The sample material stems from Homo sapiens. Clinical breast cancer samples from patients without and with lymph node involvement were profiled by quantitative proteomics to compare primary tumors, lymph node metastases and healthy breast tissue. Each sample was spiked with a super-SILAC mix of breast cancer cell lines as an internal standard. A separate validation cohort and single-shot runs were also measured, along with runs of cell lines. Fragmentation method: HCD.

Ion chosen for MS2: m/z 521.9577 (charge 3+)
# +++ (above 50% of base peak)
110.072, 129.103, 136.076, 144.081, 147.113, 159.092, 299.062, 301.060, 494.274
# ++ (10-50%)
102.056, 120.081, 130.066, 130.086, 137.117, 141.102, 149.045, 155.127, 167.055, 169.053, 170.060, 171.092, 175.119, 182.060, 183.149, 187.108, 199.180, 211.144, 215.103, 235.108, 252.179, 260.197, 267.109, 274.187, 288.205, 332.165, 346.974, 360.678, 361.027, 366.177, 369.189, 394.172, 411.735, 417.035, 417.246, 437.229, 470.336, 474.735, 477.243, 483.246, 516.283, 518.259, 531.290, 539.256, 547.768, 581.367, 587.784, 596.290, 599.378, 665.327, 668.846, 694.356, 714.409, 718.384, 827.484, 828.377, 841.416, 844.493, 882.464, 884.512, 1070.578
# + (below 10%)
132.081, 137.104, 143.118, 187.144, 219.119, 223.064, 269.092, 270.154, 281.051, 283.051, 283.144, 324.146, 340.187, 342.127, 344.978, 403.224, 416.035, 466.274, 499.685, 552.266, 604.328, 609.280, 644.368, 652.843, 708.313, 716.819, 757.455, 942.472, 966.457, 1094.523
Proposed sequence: KVEHWGLDEPLLK
Confidence: 99%
Other candidates: none found
PTMs: none
Molecular formula: C73H114N18O20
Calculated monoisotopic mass: 1562.8457 Da
Error: +3.6 ppm
Intensity explained: 45%
Cleavages seen: 12 of 12
Protein's organism: Homo sapiens
Measured neutral mass: 1562.851 Da
Ions assigned: 159.09 -> imm W, 129.10 -> y(1)-H2O, 110.07 -> imm H, 147.11 -> y(1), 494.27 -> b(4), 884.51 -> y(8), 130.09 -> y(1)-NH3, 470.34 -> y(4), 516.28 -> precursor-NH3+++, 714.41 -> y(6), 260.20 -> y(2), 483.25 -> b(8)++, 360.68 -> b(6)-NH3++, 369.19 -> b(6)++, 718.38 -> y(12)++, 596.29 -> b(10)++, 474.74 -> b(8)-NH3++, 599.38 -> y(5), 477.24 -> b(4)-NH3, 587.78 -> b(10)-NH3++, 547.77 -> b(9)++, 211.14 -> b(2)-NH3, 539.26 -> b(9)-NH3++, 668.85 -> y(11)++, 366.18 -> int. VEH, 332.17 -> b(5)-NH3++, 827.48 -> y(7), 581.37 -> y(5)-H2O, 1070.58 -> y(9), 102.06 -> imm E, 604.33 -> y(10)++, 1094.52 -> b(9), 403.22 -> y(10)+++, 652.84 -> b(11)++, 187.14 -> y(3)++, 342.13 -> int. DEP, 340.19 -> b(3)-NH3